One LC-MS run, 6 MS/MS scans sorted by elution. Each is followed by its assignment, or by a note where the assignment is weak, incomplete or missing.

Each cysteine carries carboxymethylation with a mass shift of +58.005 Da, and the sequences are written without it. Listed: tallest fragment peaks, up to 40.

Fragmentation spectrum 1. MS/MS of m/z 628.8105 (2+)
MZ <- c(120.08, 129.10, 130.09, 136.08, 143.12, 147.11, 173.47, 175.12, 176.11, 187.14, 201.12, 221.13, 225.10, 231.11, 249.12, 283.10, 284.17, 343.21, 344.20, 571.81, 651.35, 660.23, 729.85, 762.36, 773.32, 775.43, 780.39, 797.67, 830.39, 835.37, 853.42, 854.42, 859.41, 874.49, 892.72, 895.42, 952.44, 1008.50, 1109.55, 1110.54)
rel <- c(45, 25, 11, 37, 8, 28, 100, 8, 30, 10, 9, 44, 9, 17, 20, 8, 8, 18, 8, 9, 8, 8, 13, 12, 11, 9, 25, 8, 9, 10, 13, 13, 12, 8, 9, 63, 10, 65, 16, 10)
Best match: FTLDEQNYVK (99%)
Monoisotopic mass: 1255.6085 Da
Error: -1.6 ppm
Share of listed intensity explained: 53%
Assignments:
* 120.08 = Imm-F
* 129.10 = y1-H2O
* 130.09 = y1-NH3
* 136.08 = Imm-Y
* 147.11 = y1
* 221.13 = a2
* 231.11 = b2-H2O
* 249.12 = b2
* 344.20 = b3-H2O
* 651.35 = y5
* 780.39 = y6
* 895.42 = y7
* 1008.50 = y8
* 1109.55 = y9

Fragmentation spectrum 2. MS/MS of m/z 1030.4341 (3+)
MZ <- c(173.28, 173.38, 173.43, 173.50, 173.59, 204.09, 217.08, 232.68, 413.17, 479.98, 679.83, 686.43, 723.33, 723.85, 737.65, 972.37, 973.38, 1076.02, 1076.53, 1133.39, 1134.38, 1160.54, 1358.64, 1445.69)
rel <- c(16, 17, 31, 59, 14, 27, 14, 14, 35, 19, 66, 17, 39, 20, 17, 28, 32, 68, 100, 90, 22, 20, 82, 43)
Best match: VPAGECCPVCPEGEVSPTDQETTGVEGPK (60%)
Assignments:
* 413.17 = internal PEGE
* 679.83 = y13++
* 723.33 = y14++
* 972.37 = b9
* 973.38 = b9 isotope
* 1133.39 = b10
* 1160.54 = y11
* 1358.64 = y13
* 1445.69 = y14

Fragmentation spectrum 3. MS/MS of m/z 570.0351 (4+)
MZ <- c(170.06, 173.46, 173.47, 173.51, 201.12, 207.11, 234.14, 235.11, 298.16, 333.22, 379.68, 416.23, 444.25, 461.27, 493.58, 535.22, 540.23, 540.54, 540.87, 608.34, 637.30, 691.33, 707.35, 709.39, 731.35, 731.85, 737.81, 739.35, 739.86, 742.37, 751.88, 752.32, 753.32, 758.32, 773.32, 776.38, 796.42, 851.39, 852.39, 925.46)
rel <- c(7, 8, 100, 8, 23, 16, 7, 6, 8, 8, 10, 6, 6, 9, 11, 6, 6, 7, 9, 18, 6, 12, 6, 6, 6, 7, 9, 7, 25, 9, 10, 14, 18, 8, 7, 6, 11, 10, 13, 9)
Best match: WKTPFDPEHTIESTFQVSK (99%)
Monoisotopic mass: 2276.1113 Da
Error: -0.0 ppm
Share of listed intensity explained: 23%
Assignments:
* 234.14 = y2
* 298.16 = b2-NH3
* 333.22 = y3
* 379.68 = b6-NH3++
* 416.23 = b3
* 444.25 = y4-NH3
* 461.27 = y4
* 608.34 = y5
* 709.39 = y6
* 751.88 = y13++
* 796.42 = y7
* 925.46 = y8

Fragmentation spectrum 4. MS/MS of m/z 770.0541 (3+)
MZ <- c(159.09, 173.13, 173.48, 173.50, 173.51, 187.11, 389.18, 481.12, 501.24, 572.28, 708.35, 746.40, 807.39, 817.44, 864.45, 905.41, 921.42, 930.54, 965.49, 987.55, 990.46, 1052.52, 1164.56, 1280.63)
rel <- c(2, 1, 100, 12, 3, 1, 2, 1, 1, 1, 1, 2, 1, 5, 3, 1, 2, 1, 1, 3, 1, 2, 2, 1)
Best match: TTPYQIACGISQGLADNTVVAK (60%)
Assignments:
* 746.40 = y7
* 817.44 = y8
* 930.54 = y9
* 987.55 = y10

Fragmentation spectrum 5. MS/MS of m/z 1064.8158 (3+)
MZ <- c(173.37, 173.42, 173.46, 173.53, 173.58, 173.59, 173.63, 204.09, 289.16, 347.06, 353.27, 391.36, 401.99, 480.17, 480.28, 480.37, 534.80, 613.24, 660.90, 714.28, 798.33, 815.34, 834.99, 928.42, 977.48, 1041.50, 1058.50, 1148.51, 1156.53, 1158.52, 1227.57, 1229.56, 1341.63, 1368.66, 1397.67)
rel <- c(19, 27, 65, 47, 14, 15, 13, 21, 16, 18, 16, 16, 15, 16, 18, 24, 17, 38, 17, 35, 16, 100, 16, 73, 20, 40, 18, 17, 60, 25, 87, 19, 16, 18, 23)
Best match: LFCHGPVSSATFLESCGIADLITTCYGGR (90%)
Monoisotopic mass: 3191.4250 Da
Error: +0.2 ppm
Share of listed intensity explained: 49%
Assignments:
* 289.16 = y3
* 613.24 = y5
* 714.28 = y6
* 815.34 = y7
* 928.42 = y8
* 1041.50 = y9
* 1156.53 = y10
* 1158.52 = b11
* 1227.57 = y11
* 1397.67 = y13

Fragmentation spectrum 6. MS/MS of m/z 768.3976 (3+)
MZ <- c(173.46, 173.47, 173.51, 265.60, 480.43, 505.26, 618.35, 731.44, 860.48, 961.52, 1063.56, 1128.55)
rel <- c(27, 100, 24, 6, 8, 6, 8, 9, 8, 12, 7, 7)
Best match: WDLSAQQIGELTTELIEQTK (90%)
Monoisotopic mass: 2302.1693 Da
Error: +0.7 ppm
Share of listed intensity explained: 23%
Assignments:
* 505.26 = y4
* 618.35 = y5
* 731.44 = y6
* 860.48 = y7
* 961.52 = y8
* 1128.55 = b10

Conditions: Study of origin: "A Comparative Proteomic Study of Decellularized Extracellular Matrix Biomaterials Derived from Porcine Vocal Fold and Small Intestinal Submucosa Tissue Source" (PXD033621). The biological material was derived from Sus scrofa. Conditions of this sample: material: vocal fold; treatment: native (not decellularized). The protease here was trypsin. Tandem mass spectra were obtained on Orbitrap Fusion.